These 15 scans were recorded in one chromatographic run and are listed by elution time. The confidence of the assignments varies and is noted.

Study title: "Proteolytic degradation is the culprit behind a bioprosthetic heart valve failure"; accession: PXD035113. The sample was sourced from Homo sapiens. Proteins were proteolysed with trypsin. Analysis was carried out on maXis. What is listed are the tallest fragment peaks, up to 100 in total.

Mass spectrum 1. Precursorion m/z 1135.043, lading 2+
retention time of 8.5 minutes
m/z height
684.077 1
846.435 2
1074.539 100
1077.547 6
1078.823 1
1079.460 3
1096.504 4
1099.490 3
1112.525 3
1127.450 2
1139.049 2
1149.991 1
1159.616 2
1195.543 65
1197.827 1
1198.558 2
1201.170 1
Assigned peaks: no ion series assigned
Putative peptide: unidentified

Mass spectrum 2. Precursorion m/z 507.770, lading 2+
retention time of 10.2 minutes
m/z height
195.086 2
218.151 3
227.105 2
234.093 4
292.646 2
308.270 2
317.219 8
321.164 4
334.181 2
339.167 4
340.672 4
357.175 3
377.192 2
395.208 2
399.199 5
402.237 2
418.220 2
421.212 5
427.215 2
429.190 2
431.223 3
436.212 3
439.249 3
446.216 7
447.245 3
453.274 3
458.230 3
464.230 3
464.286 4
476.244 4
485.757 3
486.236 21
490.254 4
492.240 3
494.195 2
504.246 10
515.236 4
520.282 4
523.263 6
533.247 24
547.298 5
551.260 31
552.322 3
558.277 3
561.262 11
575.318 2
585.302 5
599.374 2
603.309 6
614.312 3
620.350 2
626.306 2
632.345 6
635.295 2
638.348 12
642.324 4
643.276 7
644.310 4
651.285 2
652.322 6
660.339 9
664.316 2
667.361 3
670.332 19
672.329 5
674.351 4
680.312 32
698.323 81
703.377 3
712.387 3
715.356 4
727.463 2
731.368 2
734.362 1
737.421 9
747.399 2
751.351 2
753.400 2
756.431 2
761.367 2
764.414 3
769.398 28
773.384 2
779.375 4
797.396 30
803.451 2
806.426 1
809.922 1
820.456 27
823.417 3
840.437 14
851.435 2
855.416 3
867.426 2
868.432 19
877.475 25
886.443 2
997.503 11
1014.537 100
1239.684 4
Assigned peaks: y2 +AK 218.151; y3 +V 317.219; y4 +F 464.286; y6 +SS 638.348; y7 +V 737.421; y8 +T[-18.0106] 820.456; y9 +G 877.475; y9++ 439.249; b2 +HG 195.086; b4 +T[-18.0106]V 377.192; b5 +S 464.230; b6 +S 551.260; b7 +F 698.323; b8 +V 797.396; b8++ 399.199; b9 +A 868.432; y6-H2O 620.350; b5-H2O 446.216; b6-H2O 533.247; b7-H2O 680.312; b8-H2O 779.375; a6 523.263; a7 670.332; a8 769.398; a9 840.437; prec 1014.537; T[-18.0106]VSS internal 357.175
Putative peptide: HGT[-18.0106]VSSFVAK
Posterior probability: 0.90
Explained intensity: 66%
Bond coverage: 9 of 9
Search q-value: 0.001
Stretches of unproven order: none

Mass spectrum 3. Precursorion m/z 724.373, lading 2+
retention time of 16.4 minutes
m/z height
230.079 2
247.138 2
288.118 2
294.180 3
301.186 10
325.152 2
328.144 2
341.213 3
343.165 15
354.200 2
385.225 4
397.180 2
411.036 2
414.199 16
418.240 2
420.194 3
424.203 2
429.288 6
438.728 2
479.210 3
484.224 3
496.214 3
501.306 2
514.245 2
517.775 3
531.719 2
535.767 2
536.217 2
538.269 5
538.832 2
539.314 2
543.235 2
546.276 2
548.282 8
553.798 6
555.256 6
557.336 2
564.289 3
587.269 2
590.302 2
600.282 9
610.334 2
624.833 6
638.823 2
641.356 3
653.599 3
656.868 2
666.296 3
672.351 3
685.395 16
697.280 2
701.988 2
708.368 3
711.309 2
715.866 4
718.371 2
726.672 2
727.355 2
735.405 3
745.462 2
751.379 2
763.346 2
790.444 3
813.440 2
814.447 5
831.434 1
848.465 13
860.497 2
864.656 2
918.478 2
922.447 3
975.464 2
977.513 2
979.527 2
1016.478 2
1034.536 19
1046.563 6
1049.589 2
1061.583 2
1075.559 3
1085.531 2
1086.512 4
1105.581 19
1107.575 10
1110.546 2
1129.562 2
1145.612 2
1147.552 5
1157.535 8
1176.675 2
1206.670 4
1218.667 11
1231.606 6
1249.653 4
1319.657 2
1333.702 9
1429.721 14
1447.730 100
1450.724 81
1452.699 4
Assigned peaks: no ion series assigned
Putative peptide: no confident match

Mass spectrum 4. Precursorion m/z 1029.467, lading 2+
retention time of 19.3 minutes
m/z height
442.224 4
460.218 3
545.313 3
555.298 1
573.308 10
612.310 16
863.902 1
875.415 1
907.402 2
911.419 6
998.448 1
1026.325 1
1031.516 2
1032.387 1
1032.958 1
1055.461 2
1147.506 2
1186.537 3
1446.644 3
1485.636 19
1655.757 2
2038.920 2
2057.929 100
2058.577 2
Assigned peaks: y6 612.310; y9 +P[+15.9949]GE 911.419; y10 +S 998.448; y11 +G 1055.461; y12 +M 1186.537; y15 +P[+15.9949]GE 1485.636; y17 +GL 1655.757; y18++ +A 863.902; y19++ +S 907.402; b5 460.218; b6 +L 573.308; b12 1147.506; b15 +P[+15.9949]GE 1446.644; b6-H2O 555.298; a6 545.313; prec 2057.929
Putative peptide: MISAGLP[+15.9949]GEMGSP[+15.9949]GEP[+15.9949]GPP[+15.9949]GR
Posterior probability: 0.50
Other contenders: MISAGLPGEM[+15.9949]GSP[+15.9949]GEP[+15.9949]GPP[+15.9949]GR, probability 0.15; anything else, probability 0.35

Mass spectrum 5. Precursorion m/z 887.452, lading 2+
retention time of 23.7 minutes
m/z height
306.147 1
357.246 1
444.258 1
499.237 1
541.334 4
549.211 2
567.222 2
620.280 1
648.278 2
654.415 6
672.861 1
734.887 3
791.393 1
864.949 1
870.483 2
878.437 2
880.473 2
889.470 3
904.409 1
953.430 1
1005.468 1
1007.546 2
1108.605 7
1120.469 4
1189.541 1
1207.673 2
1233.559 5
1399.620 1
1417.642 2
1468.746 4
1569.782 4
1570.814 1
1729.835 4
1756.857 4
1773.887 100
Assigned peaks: y3 +PLK 357.246; y5 +PS 541.334; y6 +L 654.415; y8 +TD 870.483; y9 +H 1007.546; y10 +T 1108.605; y11 +V 1207.673; y13 +C[+57.0215]T 1468.746; y13++ 734.887; y14 +T 1569.782; b2 +[+57.0215]-FT 306.147; b4 +C[+57.0215]T 567.222; b7 +VTH 904.409; b9 +TD 1120.469; b10 +L 1233.559; b12 +PS 1417.642; b4-H2O 549.211; b5-H2O 648.278; b12-H2O 1399.620; prec-H2O++ 878.437; prec 1773.887
Putative peptide: [+57.0215]-FTC[+57.0215]TVTHTDLPSPLK
Posterior probability: 0.85
Other contenders: anything else, probability 0.15
Explained intensity: 87%
Bond coverage: 9 of 14
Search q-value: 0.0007
Stretches of unproven order: C3-T4, T8-D9, P11-S12, P13-K15

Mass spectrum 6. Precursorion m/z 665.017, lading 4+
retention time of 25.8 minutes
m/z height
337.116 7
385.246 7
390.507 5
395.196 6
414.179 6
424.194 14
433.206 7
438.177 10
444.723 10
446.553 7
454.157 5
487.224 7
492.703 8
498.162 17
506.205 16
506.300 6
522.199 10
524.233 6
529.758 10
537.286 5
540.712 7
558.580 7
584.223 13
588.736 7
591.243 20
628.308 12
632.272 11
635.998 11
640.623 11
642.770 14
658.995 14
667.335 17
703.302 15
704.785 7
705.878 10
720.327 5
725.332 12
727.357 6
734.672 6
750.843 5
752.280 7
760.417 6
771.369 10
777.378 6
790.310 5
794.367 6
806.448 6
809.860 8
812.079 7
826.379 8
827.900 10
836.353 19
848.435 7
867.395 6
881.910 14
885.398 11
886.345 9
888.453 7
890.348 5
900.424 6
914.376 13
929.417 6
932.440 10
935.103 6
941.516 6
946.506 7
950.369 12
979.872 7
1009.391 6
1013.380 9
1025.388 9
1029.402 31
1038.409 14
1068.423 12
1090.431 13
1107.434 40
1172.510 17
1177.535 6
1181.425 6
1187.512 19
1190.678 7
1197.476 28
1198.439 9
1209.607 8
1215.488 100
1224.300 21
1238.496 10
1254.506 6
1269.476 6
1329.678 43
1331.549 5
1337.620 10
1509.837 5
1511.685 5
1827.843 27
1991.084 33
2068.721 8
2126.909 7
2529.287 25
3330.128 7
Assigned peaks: y5 725.332; y6 +E[-18.0106] 836.353; y8 +SD 1038.409; y9 +C[+57.0215] 1198.439; b4 424.194; b5 +C[+57.0215] 584.223; b7++ +KD 414.179; b8 +S 914.376; b9 +D 1029.402; b10 +W 1215.488; b11+++ +P 438.177; y9-NH3 1181.425; b9-H2O++ 506.205; b10-H2O 1197.476; prec+++ 886.345
Putative peptide: HQSAC[+57.0215]KDSDWPFC[+57.0215]SDE[-18.0106]DWNYK
Posterior probability: 0.40
Other contenders: HQSAC[+57.0215]KDSDWPFC[+57.0215]S[-18.0106]DEDWNYK, probability 0.20; HQSAC[+57.0215]KDSDWPFC[+57.0215]SD[-18.0106]EDWNYK, probability 0.20; anything else, probability 0.20

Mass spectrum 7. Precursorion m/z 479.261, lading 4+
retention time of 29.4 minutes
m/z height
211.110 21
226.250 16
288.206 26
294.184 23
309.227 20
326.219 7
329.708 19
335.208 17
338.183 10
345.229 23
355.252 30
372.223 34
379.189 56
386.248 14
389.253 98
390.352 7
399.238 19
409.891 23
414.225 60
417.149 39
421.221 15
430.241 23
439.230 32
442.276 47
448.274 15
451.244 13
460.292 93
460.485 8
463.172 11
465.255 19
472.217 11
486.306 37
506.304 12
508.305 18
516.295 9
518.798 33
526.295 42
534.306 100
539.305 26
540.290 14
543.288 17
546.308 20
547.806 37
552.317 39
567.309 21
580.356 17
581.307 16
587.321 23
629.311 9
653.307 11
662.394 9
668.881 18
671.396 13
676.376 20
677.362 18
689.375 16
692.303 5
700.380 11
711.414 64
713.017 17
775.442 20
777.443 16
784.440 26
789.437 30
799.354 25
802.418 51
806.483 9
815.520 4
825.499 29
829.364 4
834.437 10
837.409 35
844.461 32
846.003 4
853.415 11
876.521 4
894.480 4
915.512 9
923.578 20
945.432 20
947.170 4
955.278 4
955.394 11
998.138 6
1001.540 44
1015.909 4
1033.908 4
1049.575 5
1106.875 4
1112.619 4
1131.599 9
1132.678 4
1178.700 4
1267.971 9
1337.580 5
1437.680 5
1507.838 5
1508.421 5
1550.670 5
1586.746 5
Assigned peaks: no ion series assigned
Putative peptide: unassigned

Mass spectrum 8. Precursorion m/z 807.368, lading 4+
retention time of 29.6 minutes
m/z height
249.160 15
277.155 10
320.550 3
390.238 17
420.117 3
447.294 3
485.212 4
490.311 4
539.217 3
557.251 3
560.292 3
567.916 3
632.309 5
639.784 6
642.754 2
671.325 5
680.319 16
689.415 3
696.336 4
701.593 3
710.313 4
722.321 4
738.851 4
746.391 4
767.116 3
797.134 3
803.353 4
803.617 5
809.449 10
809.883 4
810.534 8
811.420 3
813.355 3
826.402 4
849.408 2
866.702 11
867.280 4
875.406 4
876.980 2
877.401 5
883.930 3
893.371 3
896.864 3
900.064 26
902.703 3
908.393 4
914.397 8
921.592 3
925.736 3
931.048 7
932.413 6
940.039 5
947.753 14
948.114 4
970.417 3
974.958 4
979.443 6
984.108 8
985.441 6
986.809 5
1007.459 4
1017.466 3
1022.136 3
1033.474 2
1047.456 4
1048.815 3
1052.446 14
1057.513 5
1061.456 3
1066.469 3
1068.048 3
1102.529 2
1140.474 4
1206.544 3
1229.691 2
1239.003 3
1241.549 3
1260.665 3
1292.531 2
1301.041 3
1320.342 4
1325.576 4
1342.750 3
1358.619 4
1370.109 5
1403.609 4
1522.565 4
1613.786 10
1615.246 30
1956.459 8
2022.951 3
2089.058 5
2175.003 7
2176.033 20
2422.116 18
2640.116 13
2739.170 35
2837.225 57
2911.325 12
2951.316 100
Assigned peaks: y8 875.406; y11 +GGL 1102.529; y13++ +PC[+57.0215] 680.319; y20 2176.033; y26 2837.225; y27+++ +I 984.108; b2 +YL 277.155; b3 +I 390.238; b6 +VVT 689.415; b8 +D[+52.9115]G 914.397; b24-NH3++ 1325.576; a2 249.160
Putative peptide: YLIVVTDGHPLEGYKEPC[+57.0215]GGLEDAVNEAK plus an iron(III) ion in place of three protons (+52.911 Da), site not determined
Posterior probability: 0.40
Other contenders: anything else, probability 0.60

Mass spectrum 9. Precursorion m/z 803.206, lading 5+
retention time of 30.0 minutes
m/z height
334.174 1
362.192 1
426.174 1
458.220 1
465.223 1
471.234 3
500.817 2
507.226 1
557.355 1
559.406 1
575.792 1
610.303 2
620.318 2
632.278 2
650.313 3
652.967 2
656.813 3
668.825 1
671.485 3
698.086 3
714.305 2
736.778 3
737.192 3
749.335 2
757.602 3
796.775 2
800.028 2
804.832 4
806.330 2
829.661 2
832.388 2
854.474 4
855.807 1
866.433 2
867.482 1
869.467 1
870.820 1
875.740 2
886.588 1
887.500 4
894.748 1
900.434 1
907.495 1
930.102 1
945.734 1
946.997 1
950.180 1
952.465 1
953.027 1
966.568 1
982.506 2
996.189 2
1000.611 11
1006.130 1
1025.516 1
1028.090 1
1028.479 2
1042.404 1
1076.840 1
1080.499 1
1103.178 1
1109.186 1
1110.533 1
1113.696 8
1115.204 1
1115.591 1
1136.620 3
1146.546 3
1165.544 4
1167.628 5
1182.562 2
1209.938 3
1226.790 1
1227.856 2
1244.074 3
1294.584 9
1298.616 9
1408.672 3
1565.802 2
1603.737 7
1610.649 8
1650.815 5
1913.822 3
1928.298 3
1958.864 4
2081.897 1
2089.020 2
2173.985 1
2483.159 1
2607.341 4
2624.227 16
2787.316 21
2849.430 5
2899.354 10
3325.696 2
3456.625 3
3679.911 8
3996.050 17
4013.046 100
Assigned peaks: no ion series assigned
Putative peptide: no peptide assigned

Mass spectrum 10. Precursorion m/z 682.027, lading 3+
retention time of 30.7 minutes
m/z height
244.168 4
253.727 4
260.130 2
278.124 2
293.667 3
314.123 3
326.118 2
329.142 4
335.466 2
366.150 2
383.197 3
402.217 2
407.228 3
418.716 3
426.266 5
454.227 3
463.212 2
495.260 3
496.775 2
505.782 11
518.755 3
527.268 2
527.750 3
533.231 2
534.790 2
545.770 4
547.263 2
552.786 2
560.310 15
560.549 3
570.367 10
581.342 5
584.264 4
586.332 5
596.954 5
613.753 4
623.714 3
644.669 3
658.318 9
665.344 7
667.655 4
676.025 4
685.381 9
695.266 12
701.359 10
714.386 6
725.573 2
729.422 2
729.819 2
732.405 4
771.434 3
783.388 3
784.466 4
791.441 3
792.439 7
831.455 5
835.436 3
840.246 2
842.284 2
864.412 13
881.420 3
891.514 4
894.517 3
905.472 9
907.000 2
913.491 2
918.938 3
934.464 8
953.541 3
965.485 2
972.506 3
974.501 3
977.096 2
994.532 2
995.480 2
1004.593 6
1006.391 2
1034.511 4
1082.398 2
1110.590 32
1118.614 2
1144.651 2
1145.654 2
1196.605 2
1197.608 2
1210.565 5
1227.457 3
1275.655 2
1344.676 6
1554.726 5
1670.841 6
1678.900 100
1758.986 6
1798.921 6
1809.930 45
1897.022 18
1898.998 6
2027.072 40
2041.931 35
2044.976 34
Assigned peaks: no ion series assigned
Putative peptide: no reliable match

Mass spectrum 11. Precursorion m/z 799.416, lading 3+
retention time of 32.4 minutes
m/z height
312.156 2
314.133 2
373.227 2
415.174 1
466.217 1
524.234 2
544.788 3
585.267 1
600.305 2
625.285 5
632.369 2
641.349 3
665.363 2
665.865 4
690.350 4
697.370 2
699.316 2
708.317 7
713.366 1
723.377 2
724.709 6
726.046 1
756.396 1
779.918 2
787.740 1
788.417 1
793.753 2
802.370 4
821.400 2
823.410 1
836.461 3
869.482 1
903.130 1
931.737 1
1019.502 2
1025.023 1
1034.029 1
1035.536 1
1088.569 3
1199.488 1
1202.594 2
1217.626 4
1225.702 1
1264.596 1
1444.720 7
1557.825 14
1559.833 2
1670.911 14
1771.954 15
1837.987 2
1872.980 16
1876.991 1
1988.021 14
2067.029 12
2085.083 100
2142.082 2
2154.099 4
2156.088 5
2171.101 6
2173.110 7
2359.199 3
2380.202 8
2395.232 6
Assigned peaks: y5 632.369; y6++ +I 373.227; y9 +NND 1088.569; y9++ 544.788; y11++ +LQ 665.363; y12 +D 1444.720; y13 +L 1557.825; y14 +L 1670.911; y15 +T 1771.954; y18++ +PDT[-18.0106] 1034.029; y19 +S 2154.099; y20+++ +I 756.396; b6 625.285; y10-NH3++ 600.305; y16-NH3 1837.987; y18-H2O++ 1025.023; b3-H2O 312.156; b5-H2O 524.234; b7-H2O 708.317; b8-H2O 821.400; prec-NH3+++ 793.753
Putative peptide: EISPDT[-18.0106]TLLDLQNNDISELRK
Posterior probability: 0.30
Other contenders: EISPD[-18.0106]TTLLDLQNNDISELRK, probability 0.25; EIS[-18.0106]PDTTLLDLQNNDISELRK, probability 0.15; EISPDTT[-18.0106]LLDLQNNDISELRK, probability 0.10; anything else, probability 0.20

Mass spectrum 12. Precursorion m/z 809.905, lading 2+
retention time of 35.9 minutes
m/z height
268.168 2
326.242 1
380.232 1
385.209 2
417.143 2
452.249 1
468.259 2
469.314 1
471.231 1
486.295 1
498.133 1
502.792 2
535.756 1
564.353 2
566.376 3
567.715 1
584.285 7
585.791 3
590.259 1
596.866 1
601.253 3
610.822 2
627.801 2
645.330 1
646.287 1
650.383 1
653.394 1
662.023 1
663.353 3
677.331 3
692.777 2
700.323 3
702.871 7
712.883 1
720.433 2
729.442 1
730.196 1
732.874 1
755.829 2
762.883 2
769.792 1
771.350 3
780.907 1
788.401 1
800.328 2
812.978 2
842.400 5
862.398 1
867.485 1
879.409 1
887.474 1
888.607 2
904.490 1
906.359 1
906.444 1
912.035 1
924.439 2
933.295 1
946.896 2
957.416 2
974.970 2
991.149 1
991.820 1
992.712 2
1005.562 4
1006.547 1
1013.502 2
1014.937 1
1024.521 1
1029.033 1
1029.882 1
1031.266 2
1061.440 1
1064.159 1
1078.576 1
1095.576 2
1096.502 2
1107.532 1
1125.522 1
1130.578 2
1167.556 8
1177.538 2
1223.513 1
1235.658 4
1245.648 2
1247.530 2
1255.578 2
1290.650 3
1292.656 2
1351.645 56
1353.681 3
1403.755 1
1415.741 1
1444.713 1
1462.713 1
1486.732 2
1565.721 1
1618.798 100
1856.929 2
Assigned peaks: y4 601.253; y5 +V 700.323; y6 +A 771.350; y7 +A 842.400; y8 +D 957.416; y9++ +L 535.756; y10 +P 1167.556; y10++ 584.285; y11++ +S 627.801; y12 +P 1351.645; y13++ +I 732.874; b3 +PGI 268.168; b5 +PS 452.249; b14 1444.713; prec 1618.798
Putative peptide: PGIPSPLDAAVEC[+57.0215]HR
Posterior probability: 0.99
Explained intensity: 58%
Bond coverage: 11 of 14
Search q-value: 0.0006
Stretches of unproven order: P1-G2, E12-H14

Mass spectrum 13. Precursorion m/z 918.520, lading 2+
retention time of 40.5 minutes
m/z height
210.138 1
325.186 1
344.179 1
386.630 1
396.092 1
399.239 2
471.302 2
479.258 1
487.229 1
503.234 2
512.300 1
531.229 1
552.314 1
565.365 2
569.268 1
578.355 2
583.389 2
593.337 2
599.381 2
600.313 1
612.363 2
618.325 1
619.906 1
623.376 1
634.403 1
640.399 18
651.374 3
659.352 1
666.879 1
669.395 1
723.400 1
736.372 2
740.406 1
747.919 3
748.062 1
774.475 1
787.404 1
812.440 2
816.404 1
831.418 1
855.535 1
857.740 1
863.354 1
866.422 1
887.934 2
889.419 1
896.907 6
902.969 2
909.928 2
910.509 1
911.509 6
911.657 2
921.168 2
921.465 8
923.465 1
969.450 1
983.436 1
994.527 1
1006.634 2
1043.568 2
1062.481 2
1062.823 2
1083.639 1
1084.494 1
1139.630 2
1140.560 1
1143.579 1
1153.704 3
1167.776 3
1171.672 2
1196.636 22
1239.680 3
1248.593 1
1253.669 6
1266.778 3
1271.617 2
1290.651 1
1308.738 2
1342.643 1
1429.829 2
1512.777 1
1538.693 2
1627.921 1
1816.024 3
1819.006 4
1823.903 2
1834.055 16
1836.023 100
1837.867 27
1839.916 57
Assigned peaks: y10 1196.636; y12++ +K[+57.0215]L 747.919; y13++ +E 812.440; b5 640.399; b9 1006.634; b10 +F 1153.704; b11 +L 1266.778; b12 +Y 1429.829; b5-NH3 623.376; prec 1836.023
Putative peptide: VLEK[+57.0215]LPGLVFLYMEK
Posterior probability: 0.35
Other contenders: anything else, probability 0.65

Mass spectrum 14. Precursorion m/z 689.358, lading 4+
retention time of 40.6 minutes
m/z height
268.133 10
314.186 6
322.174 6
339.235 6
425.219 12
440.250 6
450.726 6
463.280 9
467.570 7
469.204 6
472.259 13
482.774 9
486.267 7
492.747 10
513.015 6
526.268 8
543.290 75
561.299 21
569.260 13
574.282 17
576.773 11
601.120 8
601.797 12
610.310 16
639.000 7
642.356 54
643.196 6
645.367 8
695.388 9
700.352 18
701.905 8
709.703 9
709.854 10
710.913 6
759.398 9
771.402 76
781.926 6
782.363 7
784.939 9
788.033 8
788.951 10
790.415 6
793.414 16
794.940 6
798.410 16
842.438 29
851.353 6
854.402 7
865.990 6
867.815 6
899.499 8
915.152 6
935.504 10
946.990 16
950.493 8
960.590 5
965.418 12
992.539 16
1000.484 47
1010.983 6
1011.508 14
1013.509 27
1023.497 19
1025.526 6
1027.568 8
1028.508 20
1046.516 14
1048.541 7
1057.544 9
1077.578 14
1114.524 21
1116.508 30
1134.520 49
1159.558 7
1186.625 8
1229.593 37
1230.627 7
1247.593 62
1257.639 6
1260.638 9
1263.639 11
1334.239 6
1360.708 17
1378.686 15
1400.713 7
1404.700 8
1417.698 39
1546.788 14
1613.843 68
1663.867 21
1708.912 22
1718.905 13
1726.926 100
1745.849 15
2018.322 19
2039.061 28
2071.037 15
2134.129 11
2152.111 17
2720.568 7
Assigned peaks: y4 486.267; y5 +G 543.290; y6 +V 642.356; y7 +E 771.402; y8 +A 842.438; y9 +W 1028.508; b5 569.260; b10 1134.520; b11 +I 1247.593; b12 +L 1360.708; b13 +G 1417.698; b15 +PV 1613.843; b16 +I 1726.926; y5-NH3 526.268; y9-NH3 1011.508; b10-H2O 1116.508; b11-H2O 1229.593; b13-H2O++ 700.352; b15-H2O++ 798.410; b16-H2O 1708.912; b19-NH3++ 1048.541
Putative peptide: ERGPEEEHLGILGPVIWAEVGDT[-18.0106]IR
Posterior probability: 0.50
Other contenders: ERGPEEEHLGILGPVIWAEVGD[-18.0106]TIR, probability 0.35; anything else, probability 0.15

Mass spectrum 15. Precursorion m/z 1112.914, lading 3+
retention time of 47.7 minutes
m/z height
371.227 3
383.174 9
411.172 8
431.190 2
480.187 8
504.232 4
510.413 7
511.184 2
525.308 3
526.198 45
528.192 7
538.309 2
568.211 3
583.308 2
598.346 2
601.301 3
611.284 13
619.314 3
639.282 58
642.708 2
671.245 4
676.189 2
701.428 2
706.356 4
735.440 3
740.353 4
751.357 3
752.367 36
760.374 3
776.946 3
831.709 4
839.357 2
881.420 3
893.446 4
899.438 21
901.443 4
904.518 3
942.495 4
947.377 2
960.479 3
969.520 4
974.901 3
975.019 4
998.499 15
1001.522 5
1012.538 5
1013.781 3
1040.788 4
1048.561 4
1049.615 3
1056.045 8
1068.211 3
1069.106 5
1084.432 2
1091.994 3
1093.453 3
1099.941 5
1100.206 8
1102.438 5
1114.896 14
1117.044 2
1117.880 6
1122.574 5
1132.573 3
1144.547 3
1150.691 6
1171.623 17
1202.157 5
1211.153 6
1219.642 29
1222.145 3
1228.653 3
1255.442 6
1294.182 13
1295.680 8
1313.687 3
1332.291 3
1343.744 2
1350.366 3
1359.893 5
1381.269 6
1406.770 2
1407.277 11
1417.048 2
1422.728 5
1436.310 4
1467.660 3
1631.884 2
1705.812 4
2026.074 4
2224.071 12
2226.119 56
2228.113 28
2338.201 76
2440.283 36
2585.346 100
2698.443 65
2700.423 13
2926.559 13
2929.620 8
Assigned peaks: y6 735.440; y10++ 598.346; y16++ 904.518; y18++ +SE 1012.538; y19++ +S 1056.045; y20 +D 2226.119; y22++ +VL 1219.642; y23 +F 2585.346; y24 +L 2698.443; y26 +DL 2926.559; b4 411.172; b5 +D 526.198; b6 +L 639.282; b7 +L 752.367; b8 +F 899.438; b9 +V 998.499; y22-NH3++ 1211.153; b8-H2O 881.420; a4 383.174; a6 611.284; SIGL internal 371.227
Putative peptide: C[+39.9949]GPIDLLFVLDSSESIGLQNFEIAKDFVVK
Posterior probability: 0.35
Other contenders: anything else, probability 0.65